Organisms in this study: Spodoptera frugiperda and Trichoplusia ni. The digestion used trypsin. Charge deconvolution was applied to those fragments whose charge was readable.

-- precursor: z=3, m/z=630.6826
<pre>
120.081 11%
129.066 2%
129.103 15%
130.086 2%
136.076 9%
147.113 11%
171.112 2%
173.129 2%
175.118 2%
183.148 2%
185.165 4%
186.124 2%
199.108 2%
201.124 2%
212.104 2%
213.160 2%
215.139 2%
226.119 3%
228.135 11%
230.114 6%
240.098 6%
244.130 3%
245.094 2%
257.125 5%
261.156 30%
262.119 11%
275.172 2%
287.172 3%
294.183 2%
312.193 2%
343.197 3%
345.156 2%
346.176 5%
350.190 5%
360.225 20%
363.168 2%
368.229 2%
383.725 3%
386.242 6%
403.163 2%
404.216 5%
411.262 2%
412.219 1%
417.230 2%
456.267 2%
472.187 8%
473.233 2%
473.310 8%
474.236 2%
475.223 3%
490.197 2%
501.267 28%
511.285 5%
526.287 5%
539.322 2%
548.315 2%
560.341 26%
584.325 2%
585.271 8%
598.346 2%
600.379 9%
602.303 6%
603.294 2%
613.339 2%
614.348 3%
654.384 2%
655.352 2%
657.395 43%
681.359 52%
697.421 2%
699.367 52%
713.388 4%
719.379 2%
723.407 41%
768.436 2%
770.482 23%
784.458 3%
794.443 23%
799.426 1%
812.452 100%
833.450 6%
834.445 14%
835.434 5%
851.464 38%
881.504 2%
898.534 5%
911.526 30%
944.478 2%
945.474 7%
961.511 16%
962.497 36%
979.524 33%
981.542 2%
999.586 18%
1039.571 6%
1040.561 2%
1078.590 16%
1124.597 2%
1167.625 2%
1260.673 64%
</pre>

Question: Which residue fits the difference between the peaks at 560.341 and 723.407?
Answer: gap=163.066; residue=tyrosine (Y); residue mass=163.063

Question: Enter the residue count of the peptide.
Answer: A total of 17 residues.

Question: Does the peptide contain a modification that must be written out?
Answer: Nope.

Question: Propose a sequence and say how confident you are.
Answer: TGKVDPTLVQQYSIVNK [99%]

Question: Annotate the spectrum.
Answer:
* 129.103 = y1-18
* 130.086 = y1-17
* 136.076 = immonium Y
* 147.113 = y1
* 171.112 = internal PT-28
* 173.129 = internal SI-28
* 185.165 = internal LV-28
* 186.124 = internal GK
* 199.108 = internal PT
* 201.124 = internal SI
* 213.160 = internal LV
* 215.139 = internal TL
* 228.135 = internal VQ
* 244.130 = y2-17
* 257.125 = internal QQ
* 261.156 = y2
* 287.172 = b3
* 294.183 = internal PTL-18
* 312.193 = internal PTL
* 343.197 = y3-17
* 350.190 = b7(2+)
* 360.225 = y3
* 368.229 = b4-18
* 386.242 = b4
* 411.262 = internal PTLV
* 417.230 = y7-18(2+)
* 456.267 = b9(2+)
* 473.310 = y4
* 501.267 = b5
* 511.285 = b10-18(2+)
* 539.322 = internal PTLVQ
* 560.341 = y5
* 584.325 = b11(2+)
* 681.359 = b7-18
* 699.367 = b7
* 723.407 = y6
* 784.458 = a8
* 794.443 = b8-18
* 812.452 = b8
* 833.450 = y7-18
* 834.445 = y7-17
* 851.464 = y7
* 911.526 = b9
* 961.511 = y8-18
* 962.497 = y8-17
* 979.524 = y8
* 1039.571 = b10
* 1078.590 = y9

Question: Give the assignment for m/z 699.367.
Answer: The peak at m/z 699.367 is the ion b7, which here means the first 7 residues (TGKVDPT), charge 1+.